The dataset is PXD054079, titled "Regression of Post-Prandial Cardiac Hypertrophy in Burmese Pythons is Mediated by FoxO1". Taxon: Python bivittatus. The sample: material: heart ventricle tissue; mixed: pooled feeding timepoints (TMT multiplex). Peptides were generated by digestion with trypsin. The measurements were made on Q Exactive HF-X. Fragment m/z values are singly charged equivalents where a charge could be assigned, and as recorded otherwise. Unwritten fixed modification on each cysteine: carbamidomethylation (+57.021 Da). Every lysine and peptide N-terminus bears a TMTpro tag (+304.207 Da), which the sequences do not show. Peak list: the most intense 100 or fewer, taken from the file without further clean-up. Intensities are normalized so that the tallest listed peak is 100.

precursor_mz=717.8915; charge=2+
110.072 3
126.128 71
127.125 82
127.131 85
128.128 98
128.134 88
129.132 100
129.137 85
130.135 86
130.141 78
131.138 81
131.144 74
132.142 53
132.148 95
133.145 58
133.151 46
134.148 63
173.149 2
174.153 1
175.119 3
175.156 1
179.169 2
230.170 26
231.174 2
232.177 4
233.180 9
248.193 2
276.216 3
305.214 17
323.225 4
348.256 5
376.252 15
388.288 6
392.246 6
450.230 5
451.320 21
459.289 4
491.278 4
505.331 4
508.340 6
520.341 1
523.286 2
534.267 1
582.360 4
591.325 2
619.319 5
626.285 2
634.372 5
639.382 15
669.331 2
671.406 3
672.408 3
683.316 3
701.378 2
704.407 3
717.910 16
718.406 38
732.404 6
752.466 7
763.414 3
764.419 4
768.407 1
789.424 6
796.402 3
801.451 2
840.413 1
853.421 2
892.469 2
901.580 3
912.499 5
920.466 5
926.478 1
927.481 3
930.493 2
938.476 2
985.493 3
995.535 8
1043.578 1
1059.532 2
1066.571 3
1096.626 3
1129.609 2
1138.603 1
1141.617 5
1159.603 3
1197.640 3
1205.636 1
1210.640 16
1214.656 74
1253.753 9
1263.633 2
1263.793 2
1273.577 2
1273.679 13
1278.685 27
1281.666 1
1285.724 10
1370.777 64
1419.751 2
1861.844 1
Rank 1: AM[Oxidation]CLGMK
Estimated confidence: confident
Competing matches: none found
Modifications: oxidation on M2
Monoisotopic mass: 1433.7690 Da
Error: -0.4 ppm
Share of listed intensity explained: 76%
Organism: Python bivittatus
Observed mass: 1433.768 Da
Residues the ladder does not order: none
Peak annotations:
126.128,tag reporter
127.125,tag reporter
127.131,tag reporter
128.128,tag reporter
128.134,tag reporter
129.132,tag reporter
129.137,tag reporter
130.135,tag reporter
130.141,tag reporter
131.138,tag reporter
131.144,tag reporter
132.142,tag reporter
132.148,tag reporter
133.145,tag reporter
133.151,tag reporter
134.148,tag reporter
305.214,intact tag
348.256,a1+
376.252,b1+
451.320,y1+
459.289,b2-CH4SO+
523.286,b2+
582.360,y2+
619.319,b3-CH4SO+
639.382,y3+
683.316,b3+
732.404,b4-CH4SO+
752.466,y4+
768.407,a4+
789.424,b5-CH4SO+
796.402,b4+
853.421,b5+
912.499,y5+
920.466,b6-CH4SO+
995.535,y6-CH4SO+
1059.532,y6+